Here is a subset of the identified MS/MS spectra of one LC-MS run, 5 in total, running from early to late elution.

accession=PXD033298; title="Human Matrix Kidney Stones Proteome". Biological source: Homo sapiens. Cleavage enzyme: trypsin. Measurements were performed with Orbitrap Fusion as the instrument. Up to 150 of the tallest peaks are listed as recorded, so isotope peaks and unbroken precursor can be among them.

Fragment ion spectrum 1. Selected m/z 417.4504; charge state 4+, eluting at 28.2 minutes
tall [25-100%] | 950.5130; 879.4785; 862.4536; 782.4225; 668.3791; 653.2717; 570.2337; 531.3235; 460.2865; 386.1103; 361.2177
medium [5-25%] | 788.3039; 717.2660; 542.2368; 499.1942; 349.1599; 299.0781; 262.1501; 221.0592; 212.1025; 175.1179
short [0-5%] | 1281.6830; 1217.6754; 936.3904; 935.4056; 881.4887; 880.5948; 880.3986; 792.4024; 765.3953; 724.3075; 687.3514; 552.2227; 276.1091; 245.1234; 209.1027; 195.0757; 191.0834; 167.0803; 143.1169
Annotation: 175.1179 [y1 +R] | 262.1501 [y2 +S] | 361.2177 [y3 +V] | 460.2865 [y4 +V] | 531.3235 [y5 +A] | 668.3791 [y6 +H] | 782.4225 [y7 +N] | 879.4785 [y8 +P] | 950.5130 [y9 +A] | 386.1103 [b3 +SC[+58.0055]H] | 499.1942 [b4 +L] | 570.2337 [b5 +A] | 717.2660 [b6 +M[+15.9949]] | 788.3039 [b7 +A] | 245.1234 [y2-17] | 765.3953 [y7-17] | 862.4536 [y8-17] | 1217.6754 [y12-64] | 552.2227 [b5-18] | 653.2717 [b6-64] | 724.3075 [b7-64] | 935.4056 [b9-64] | 221.0592 [a2] | 542.2368 [a5] | 209.1027 [int. HA] | 212.1025 [int. PN] | 299.0781 [int. C[+58.0055]H] | 349.1599 [int. PNH]
What it could be: {"SC[+58.0055]HLAM[+15.9949]APNHAVVSR": "high"}
Neutral mass: 1665.772 Da

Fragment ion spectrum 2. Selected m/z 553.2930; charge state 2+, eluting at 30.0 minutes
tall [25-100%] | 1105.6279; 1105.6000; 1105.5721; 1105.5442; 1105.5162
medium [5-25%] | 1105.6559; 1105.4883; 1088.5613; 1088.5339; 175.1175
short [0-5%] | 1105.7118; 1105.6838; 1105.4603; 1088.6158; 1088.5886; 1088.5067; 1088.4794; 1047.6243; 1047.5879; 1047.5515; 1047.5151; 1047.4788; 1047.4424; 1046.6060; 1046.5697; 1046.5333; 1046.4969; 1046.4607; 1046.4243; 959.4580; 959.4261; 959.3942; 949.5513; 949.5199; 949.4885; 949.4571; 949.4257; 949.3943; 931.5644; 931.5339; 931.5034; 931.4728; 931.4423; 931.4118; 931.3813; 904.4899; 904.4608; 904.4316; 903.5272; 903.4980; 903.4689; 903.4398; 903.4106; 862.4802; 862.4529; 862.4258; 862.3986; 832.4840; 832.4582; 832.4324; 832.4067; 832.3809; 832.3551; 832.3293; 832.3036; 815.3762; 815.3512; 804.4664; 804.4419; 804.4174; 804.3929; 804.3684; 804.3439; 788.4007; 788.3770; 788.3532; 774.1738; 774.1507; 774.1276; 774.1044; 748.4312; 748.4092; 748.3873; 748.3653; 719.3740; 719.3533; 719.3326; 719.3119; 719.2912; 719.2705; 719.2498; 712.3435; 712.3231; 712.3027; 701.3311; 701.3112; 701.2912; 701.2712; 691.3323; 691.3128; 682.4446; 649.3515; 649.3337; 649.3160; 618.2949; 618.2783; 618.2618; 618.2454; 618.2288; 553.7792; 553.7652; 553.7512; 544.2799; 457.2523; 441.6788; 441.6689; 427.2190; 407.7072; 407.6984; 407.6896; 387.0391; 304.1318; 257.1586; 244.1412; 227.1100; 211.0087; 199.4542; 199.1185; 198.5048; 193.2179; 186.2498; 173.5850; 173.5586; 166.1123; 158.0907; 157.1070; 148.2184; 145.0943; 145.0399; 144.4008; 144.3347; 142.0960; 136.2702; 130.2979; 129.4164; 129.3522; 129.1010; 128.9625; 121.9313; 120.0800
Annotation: 175.1175 [y1 +R] | 649.3337 [y5] | 748.4092 [y6 +V] | 862.4529 [y7 +N] | 949.4885 [y8 +S] | 244.1412 [b2 +RS] | 457.2523 [b4 +NV] | 618.2618 [b5 +C[+58.0055]] | 719.3119 [b6 +T] | 832.4067 [b7 +L] | 931.4728 [b8 +V] | 157.1070 [y1-18] | 158.0907 [y1-17] | 257.1586 [y2-17] | 227.1100 [b2-17] | 701.3112 [b6-18] | 815.3762 [b7-17] | 407.6984 [b7-18(2+)] | 903.4689 [a8] | 544.2799 [parent-18(2+)] | 1105.5721 [parent]
What it could be: {"RSNVC[+58.0055]TLVR": "high"}
Neutral mass: 1104.571 Da

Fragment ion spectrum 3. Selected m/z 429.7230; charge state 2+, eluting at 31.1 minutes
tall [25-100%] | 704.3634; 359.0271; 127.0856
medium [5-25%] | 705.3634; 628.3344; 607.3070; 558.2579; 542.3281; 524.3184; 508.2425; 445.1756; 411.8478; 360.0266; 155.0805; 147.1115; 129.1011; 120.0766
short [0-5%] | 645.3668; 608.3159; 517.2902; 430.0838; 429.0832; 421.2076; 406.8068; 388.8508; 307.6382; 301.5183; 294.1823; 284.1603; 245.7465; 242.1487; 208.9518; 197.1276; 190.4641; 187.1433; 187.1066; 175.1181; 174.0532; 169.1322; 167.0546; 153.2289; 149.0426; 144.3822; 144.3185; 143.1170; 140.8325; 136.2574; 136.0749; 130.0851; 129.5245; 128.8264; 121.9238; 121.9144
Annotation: 147.1115 [y1 +K] | 421.2076 [y3 +C[+58.0055]I] | 508.2425 [y4 +S] | 607.3070 [y5 +V] | 704.3634 [y6 +P] | 155.0805 [b2 +GP] | 129.1011 [y1-18] | 130.0851 [y1-17] | 127.0856 [a2] | 169.1322 [int. PV-28] | 187.1066 [int. VS] | 197.1276 [int. PV] | 284.1603 [int. PVS] | 558.2579 [int. PVSC[+58.0055]I] | 608.3159 [y5 13C] | 705.3634 [y6 13C]
What it could be: {"GPPVSC[+58.0055]IK": "high"}
Neutral mass: 857.431 Da

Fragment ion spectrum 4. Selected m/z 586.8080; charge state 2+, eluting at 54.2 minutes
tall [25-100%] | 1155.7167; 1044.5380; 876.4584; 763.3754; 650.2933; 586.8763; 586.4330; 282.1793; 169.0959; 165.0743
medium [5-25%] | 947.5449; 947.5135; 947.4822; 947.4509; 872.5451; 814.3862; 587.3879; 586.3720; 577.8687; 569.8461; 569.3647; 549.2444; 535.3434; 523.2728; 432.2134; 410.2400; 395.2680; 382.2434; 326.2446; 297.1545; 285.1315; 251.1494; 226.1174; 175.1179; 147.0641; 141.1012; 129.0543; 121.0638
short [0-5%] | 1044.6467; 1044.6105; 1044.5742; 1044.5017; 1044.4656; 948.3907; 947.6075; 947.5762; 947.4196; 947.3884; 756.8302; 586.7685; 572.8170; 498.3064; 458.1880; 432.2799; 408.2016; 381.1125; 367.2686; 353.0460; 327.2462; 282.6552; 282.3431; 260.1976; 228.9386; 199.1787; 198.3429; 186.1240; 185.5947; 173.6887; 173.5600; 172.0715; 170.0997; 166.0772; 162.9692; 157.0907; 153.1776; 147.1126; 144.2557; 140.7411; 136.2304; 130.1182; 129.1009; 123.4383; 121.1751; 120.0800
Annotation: 175.1179 [y1 +R] | 549.2444 [y4 +C[+58.0055]VN] | 650.2933 [y5 +T] | 763.3754 [y6 +L] | 876.4584 [y7 +L] | 947.4822 [y8 +A] | 1044.5380 [y9 +P] | 226.1174 [b3 +GAP] | 297.1545 [b4 +A] | 410.2400 [b5 +L] | 382.2434 [a5] | 141.1012 [int. AP-28] | 169.0959 [int. AP] | 282.1793 [int. PAL] | 170.0997 [int. AP 13C]
What it could be: {"GAPALLTC[+58.0055]VNR": "high"}
Neutral mass: 1171.601 Da

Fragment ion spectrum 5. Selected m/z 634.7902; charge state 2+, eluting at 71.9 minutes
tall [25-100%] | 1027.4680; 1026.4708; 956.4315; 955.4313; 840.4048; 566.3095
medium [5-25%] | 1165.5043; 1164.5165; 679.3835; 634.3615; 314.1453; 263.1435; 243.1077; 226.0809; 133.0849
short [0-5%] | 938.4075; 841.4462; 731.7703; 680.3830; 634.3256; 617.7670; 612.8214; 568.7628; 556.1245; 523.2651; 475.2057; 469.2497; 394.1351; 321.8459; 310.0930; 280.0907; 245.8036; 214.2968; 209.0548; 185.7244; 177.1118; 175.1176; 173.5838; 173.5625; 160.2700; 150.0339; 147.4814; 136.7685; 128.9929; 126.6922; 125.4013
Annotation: 175.1176 [y1 +R] | 469.2497 [y3 +FF] | 566.3095 [y4 +P] | 679.3835 [y5 +I] | 840.4048 [y6 +C[+58.0055]] | 955.4313 [y7 +D] | 1026.4708 [y8 +A] | 243.1077 [b2 +NQ] | 314.1453 [b3 +A] | 938.4075 [y7-17] | 568.7628 [y9-18(2+)] | 226.0809 [b2-17] | 680.3830 [y5 13C] | 956.4315 [y7 13C] | 1027.4680 [y8 13C]
What it could be: {"NQADC[+58.0055]IPFFR": "high"}
Neutral mass: 1267.566 Da